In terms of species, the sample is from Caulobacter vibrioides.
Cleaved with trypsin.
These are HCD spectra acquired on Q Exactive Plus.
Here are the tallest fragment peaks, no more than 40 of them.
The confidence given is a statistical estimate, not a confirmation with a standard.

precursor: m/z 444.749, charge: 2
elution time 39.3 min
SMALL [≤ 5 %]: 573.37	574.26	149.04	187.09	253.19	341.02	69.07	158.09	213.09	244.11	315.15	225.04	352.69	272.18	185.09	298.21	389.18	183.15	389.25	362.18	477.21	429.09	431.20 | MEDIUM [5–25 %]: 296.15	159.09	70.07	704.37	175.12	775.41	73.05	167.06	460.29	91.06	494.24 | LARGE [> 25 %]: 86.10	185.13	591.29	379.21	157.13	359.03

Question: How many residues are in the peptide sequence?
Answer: Peptide length = 8 residues.

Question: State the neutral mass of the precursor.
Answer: 887.483 Da; that is (m/z − 1.00728) times 2.

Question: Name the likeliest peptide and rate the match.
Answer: IALPDGFR
Estimated confidence: 99%
Other possibilities: none

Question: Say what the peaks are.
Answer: 70.07 imm(P) | 86.10 imm(L/I) | 157.13 a2 | 158.09 y1-17 | 175.12 y1 | 185.13 b2 | 213.09 internal-PD | 296.15 y5^2 | 298.21 b3 | 352.69 y6^2 | 362.18 y3-17 | 379.21 y3 | 477.21 y4-17 | 494.24 y4 | 574.26 y5-17 | 591.29 y5 | 704.37 y6 | 775.41 y7

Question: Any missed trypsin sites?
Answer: No.